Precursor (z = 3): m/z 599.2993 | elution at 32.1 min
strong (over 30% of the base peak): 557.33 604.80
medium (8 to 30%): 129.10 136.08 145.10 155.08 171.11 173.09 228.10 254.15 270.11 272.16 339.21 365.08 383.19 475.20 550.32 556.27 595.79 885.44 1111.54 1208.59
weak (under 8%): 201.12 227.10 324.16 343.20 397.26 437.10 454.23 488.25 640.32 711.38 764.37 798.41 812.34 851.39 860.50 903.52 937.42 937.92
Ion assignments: 397.26 y3 | 711.38 y7 | 798.41 y8 | 885.44 y9 | 1111.54 y11 | 556.27 y11++ | 1208.59 y12 | 604.80 y12++ | 640.32 y13++ | 173.09 b2 | 272.16 b3 | 343.20 b4 | 129.10 y1-H2O | 595.79 y12-H2O++ | 155.08 b2-H2O | 254.15 b3-H2O | 145.10 a2 | 171.11 int(VA) | 201.12 int(TV) | 227.10 int(PE) | 324.16 int(PPE)
Peptide: ATVASSAPPESSGAADHLK
Estimated probability: 99%
Next best: none
PTMs: none
Chemical formula: C75H122N22O29
Calculated monoisotopic mass: 1794.8748 Da
Error: +0.7 ppm
Intensity explained: 63%
Cleavages seen: 10 of 18
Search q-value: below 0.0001
From protein: Protein Shroom3 (Shroom3, Q9QXN0)
Species: Mus musculus
Measured neutral mass: 1794.876 Da

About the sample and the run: Sample organism: Mus musculus. Protease used: trypsin. These are HCD spectra acquired on Q Exactive HF-X.